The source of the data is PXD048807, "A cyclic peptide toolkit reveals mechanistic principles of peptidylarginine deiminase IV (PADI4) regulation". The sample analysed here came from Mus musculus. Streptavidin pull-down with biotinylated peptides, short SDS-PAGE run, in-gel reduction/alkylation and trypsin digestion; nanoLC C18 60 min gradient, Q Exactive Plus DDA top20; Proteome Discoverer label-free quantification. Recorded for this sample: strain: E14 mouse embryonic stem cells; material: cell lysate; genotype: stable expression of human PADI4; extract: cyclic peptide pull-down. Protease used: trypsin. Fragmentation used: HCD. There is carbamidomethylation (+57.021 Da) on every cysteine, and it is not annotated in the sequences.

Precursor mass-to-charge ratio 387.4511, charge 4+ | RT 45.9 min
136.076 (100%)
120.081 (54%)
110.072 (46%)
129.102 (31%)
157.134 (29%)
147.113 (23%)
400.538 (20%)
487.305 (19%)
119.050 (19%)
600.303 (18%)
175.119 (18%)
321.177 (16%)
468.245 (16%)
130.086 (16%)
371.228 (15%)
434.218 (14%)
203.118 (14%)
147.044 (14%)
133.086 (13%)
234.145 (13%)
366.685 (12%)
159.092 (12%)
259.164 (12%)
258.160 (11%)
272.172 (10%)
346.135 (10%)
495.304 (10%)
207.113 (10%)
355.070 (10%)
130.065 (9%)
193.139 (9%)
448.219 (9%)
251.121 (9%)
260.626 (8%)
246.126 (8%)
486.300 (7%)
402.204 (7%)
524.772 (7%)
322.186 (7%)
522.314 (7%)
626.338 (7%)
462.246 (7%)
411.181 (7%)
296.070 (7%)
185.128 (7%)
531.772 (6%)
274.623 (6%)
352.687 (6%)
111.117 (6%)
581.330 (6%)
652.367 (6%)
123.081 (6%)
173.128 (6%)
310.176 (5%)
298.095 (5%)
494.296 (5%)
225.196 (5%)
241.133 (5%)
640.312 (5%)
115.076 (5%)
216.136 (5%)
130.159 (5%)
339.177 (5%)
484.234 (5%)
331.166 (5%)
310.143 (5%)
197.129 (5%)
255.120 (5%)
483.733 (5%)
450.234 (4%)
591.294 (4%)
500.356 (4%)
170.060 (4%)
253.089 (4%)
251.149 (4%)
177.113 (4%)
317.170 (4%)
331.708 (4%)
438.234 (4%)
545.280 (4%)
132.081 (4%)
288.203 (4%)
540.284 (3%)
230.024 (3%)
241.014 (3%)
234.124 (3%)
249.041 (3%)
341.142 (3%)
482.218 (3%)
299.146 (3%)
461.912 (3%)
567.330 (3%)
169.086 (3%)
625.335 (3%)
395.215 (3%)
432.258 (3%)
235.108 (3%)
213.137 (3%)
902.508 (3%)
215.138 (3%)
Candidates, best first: {"YAIHCIHAIFSSK": "99%"}
Mods: only the fixed ones
Molecular formula: C71H107N19O18S
Precursor mass error: -0.6 ppm
Share of listed intensity explained: 51%
Bond coverage: 12 of 12
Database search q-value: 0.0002
Species: Mus musculus
Order taken from the database: none
Peak assignments:
147.113: y1
234.145: y2
321.177: y3
468.245: y4
581.330: y5
652.367: y6
395.215: y7 2+
902.508: y8
531.772: y9 2+
600.303: y10 2+
400.538: y10 3+
438.234: y11 3+
461.912: y12 3+
235.108: b2
448.219: b7 2+
299.146: b7 3+
483.733: b8 2+
129.102: y1-H2O
130.086: y1-NH3
216.136: y2-H2O
450.234: y4-H2O
591.294: y10-H2O 2+
234.124: b4-H2O 2+
207.113: a2
157.134: internal AI-CO
185.128: internal AI
251.149: internal IH
298.095: internal HC
322.186: internal AIH
411.181: internal IHC
482.218: internal AIHC
110.072: imm(H)
120.081: imm(F)
136.076: imm(Y)
484.234: b8 2+ isotope